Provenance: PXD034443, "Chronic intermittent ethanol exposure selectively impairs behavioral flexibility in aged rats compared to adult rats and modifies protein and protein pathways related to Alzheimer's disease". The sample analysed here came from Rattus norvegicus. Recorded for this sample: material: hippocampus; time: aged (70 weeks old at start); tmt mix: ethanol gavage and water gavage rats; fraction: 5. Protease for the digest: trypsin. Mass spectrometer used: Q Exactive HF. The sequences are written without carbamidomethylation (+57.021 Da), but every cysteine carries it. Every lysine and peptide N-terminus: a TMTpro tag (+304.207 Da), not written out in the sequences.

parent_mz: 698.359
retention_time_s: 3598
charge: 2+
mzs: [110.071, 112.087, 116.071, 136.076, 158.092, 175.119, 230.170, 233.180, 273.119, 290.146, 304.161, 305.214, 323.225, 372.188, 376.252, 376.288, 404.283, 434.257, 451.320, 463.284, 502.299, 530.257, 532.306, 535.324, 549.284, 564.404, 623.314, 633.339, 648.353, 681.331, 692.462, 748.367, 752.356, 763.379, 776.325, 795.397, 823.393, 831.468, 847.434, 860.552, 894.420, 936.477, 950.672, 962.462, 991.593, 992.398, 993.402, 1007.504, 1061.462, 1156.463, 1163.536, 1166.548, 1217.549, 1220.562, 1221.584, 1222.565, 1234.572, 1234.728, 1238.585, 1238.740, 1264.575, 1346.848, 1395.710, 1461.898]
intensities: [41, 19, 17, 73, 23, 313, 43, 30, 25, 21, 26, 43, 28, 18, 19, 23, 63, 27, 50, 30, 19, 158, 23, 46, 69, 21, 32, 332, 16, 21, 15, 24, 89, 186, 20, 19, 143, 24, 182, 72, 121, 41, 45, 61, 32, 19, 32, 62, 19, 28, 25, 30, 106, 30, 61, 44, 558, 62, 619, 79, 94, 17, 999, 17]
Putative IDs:
1) EDVDMLVDR | high, 99%
Mods: only the fixed ones; Explained intensity: 45%; Bonds covered: 8 of 8; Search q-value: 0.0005; Protein's organism: Rattus norvegicus; Order taken from the database: none
Peak labels: R-17 immonium (112.087); y1-17 (158.092); y1 (175.119); y2-17 (273.119); y2 (290.146); tag ion (305.214); y3-17 (372.188); b1 (434.257); y4 (502.299); b2 (549.284); y5 (633.339); b3 (648.353); y6 (748.367); b4 (763.379); y7 (847.434); b5 (894.420); y8 (962.462); b6 (1007.504); parent (1395.710)
Further peaks fit a co-eluting peptide: VMPAQLK (2+), giving y1 (451.320); b2 (535.324); y2 (564.404); y3 (692.462); b5 (831.468); y5 (860.552); y6 (991.593)